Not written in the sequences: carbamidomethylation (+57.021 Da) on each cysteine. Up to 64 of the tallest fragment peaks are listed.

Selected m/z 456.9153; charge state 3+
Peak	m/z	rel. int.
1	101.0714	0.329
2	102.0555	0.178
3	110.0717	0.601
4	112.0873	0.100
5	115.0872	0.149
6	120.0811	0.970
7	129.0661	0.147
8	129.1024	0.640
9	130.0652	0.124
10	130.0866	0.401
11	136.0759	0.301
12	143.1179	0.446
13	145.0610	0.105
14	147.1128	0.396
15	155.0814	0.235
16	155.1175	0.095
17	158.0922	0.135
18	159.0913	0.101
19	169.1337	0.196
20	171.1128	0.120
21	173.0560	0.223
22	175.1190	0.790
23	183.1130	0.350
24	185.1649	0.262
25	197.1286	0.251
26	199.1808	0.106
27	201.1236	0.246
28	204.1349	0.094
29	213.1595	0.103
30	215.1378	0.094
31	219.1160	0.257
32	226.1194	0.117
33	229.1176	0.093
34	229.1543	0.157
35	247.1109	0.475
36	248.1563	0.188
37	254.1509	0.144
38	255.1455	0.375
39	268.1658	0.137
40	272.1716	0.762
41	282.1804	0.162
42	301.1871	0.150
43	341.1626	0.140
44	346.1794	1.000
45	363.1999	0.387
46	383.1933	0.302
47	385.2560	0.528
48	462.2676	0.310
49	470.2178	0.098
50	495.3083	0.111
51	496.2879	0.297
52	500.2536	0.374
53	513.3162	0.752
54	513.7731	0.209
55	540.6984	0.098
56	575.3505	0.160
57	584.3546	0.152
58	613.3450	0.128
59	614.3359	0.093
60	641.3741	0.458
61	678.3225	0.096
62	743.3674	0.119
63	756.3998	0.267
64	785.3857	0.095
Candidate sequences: {"M(+15.99)VVPGLDGAQIPR": "99%"}
PTMs: oxidation on M1
Elemental formula: C59H101N17O18S
Precursor error: +0.7 ppm
Cleavages seen: 10 of 12
Taxon: Homo sapiens
Stretches of unproven order: M1-V2, P4-G5
Marked peaks:
101.0714	imm(Q)
112.0873	imm(R-NH3)
158.0922	y_1-NH3
175.1190	y_1
183.1130	b_2-CH4SO
219.1160	a_2
247.1109	b_2
254.1509	int VPG
255.1455	y_2-NH3
268.1658	int PGL
272.1716	y_2
282.1804	b_3-CH4SO
346.1794	b_3
383.1933	int PGLD
385.2560	y_3
496.2879	y_4-NH3
500.2536	b_5
513.3162	y_4
584.3546	y_5
641.3741	y_6
756.3998	y_7
785.3857	b_8

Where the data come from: The sample was sourced from Homo sapiens. Conditions of this sample: material: liver tissue; method: LC-MS/MS, Q Exactive HF. The peptides come from proteins digested with trypsin. These are HCD spectra.